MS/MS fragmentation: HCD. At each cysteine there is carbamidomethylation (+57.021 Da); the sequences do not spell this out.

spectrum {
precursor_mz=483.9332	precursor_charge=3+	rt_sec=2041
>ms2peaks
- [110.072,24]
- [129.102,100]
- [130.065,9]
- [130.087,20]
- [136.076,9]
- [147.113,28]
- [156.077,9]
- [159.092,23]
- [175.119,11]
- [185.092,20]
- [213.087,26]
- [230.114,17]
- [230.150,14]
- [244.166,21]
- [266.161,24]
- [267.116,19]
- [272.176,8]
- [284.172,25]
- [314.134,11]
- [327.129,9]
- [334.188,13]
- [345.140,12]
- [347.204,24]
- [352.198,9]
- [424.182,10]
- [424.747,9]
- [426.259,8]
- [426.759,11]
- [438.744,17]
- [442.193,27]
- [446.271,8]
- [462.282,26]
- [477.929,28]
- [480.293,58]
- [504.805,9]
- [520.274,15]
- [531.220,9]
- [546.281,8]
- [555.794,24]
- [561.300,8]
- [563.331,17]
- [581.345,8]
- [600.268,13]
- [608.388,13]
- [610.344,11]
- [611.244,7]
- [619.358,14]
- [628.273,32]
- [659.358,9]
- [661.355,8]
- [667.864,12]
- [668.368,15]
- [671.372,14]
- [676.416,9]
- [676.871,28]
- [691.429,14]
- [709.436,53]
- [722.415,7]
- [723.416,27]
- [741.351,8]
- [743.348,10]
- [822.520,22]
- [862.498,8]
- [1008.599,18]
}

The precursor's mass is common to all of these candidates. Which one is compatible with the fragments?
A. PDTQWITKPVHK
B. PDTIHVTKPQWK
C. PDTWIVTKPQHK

The answer is PDTQWITKPVHK, option A. Compare the matched b and y ions: 15 for A, 5 for B and 6 for C.

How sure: 0.99
What each peak is: y1-H2O = 129.10; y4 = 480.29; y6 = 709.44; b5 = 628.27; prec-H2O+++ = 477.93; y1 = 147.11; y11++ = 676.87; b4 = 442.19; b2 = 213.09; y4-H2O = 462.28; y2 = 284.17; immonium H = 110.07; y2-H2O = 266.16; immonium W = 159.09; y7 = 822.52; a2 = 185.09; y1-NH3 = 130.09; y8 = 1008.60; internal TQ = 230.11; y11-H2O++ 13C = 668.37; y10++ = 619.36; internal TK = 230.15; y6-H2O = 691.43; internal PVH = 334.19; y5 = 608.39; y11-H2O++ = 667.86; internal DTQ = 345.14; b3 = 314.13; b4-H2O = 424.18; internal DTQW = 531.22; internal DTQ-H2O = 327.13; y8++ = 504.81; b6 = 741.35; b5-NH3 = 611.24